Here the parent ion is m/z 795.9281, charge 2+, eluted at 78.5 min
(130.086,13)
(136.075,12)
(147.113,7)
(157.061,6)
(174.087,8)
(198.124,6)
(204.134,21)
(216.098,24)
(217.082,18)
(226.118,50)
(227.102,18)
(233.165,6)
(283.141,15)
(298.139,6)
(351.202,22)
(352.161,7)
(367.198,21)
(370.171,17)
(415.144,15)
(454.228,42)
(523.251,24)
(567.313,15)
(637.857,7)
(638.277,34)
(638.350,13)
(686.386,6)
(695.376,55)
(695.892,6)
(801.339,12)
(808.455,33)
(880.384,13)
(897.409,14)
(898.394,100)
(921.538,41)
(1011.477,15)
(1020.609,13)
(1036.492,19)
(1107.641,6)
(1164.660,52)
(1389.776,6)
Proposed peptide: NSPQGSVLLGAISYGK
P(correct): 0.99
Mods: none; Precursor mass error: +0.2 ppm; Matched intensity: 56%; Bond coverage: 13 of 15; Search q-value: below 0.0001; Protein match: Tripeptidyl-peptidase 2 (KK1_016535, A0A151T4Q0); Species: Cajanus cajan
Peak assignments:
(130.086,13) [y1-NH3]
(136.075,12) [Y immonium]
(147.113,7) [y1]
(157.061,6) [unknown]
(174.087,8) [a2]
(198.124,6) [internal PQ-CO]
(204.134,21) [y2]
(216.098,24) [unknown]
(217.082,18) [unknown]
(226.118,50) [internal PQ]
(227.102,18) [unknown]
(233.165,6) [unknown]
(283.141,15) [internal PQG]
(298.139,6) [unknown]
(351.202,22) [unknown]
(352.161,7) [unknown]
(367.198,21) [y3]
(370.171,17) [internal SPQG]
(415.144,15) [unknown]
(454.228,42) [y4]
(523.251,24) [unknown]
(567.313,15) [y5]
(637.857,7) [y13-H2O²⁺]
(638.277,34) [unknown]
(638.350,13) [y6]
(686.386,6) [y14-H2O²⁺]
(695.376,55) [y7]
(695.892,6) [unknown]
(801.339,12) [unknown]
(808.455,33) [y8]
(880.384,13) [unknown]
(897.409,14) [unknown]
(898.394,100) [unknown]
(921.538,41) [y9]
(1011.477,15) [unknown]
(1020.609,13) [y10]
(1036.492,19) [unknown]
(1107.641,6) [y11]
(1164.660,52) [y12]
(1389.776,6) [y14]

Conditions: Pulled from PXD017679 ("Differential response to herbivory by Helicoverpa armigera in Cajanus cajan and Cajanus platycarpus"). The analysed material came from Cajanus cajan. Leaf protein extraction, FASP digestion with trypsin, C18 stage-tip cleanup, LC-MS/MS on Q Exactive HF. Conditions of this sample: material: leaf. Cleaved with trypsin. These spectra were measured on Q Exactive HF.